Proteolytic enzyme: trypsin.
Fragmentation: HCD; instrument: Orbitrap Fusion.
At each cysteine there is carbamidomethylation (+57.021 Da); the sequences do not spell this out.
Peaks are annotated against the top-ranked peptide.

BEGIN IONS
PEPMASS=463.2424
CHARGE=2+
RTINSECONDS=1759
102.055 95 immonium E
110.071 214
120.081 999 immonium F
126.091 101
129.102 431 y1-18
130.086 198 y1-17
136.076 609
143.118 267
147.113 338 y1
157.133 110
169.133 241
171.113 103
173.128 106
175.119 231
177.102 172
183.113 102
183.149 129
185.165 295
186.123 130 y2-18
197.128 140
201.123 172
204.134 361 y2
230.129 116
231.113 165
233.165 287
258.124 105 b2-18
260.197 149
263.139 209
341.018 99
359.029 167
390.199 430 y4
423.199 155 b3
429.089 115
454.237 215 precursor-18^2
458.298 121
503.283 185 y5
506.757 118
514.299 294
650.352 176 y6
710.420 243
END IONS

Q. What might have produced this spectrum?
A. QFFIGEGK
Conf.: firm, 99%

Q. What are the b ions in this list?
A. b3.

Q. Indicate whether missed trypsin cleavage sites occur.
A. No missed cleavages.